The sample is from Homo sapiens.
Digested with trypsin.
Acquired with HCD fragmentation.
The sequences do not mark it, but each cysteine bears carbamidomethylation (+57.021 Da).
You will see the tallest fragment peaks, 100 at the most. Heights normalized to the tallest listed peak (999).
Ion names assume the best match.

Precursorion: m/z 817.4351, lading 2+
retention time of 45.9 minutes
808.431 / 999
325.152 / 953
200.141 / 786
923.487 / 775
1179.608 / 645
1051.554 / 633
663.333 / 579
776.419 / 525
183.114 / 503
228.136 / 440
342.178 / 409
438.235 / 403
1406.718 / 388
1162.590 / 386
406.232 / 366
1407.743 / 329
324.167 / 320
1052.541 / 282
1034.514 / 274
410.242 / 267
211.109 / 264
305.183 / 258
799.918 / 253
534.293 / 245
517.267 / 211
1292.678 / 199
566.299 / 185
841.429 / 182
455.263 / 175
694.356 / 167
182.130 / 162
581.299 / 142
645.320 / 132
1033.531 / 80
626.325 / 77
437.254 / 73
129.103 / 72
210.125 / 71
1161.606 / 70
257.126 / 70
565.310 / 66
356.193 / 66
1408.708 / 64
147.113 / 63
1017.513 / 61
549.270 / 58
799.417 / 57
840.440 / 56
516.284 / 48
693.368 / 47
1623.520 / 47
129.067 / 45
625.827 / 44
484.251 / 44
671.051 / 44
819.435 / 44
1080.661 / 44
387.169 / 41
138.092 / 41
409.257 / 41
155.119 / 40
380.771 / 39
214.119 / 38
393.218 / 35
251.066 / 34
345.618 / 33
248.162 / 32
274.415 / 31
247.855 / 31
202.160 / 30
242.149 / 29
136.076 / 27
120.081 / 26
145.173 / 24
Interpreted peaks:
808.431 → precursor-18(2+)
325.152 → b3-17
200.141 → a2
923.487 → y8
1179.608 → y10
1051.554 → y9
663.333 → y6
776.419 → y7
228.136 → b2
342.178 → b3
438.235 → b4-17
406.232 → y4
324.167 → b3-18
1034.514 → y9-17
211.109 → b2-17
305.183 → y3
534.293 → y5
517.267 → y5-17
566.299 → b5-17
841.429 → b7-17
455.263 → b4
694.356 → b6-17
581.299 → y10-18(2+)
645.320 → y6-18
1033.531 → y9-18
437.254 → b4-18
129.103 → y1-18
210.125 → b2-18
257.126 → QQ internal
565.310 → b5-18
356.193 → NLQ internal
147.113 → y1
840.440 → b7-18
516.284 → y5-18
693.368 → b6-18
484.251 → NLQQ internal
214.119 → VN internal
248.162 → y2
242.149 → LQ internal
120.081 → immonium F
Best match: QVNLQQFIQ[+0.9840]QTGTK (confidence 99%)
Modifications: deamidation on Q9
Theoretical neutral mass: 1632.8471 Da
Intensity explained: 74%
Cleavages seen: 12 of 13
Taxon: Homo sapiens
Precursor neutral mass: 1632.856 Da
Order taken from the database: Q1-V2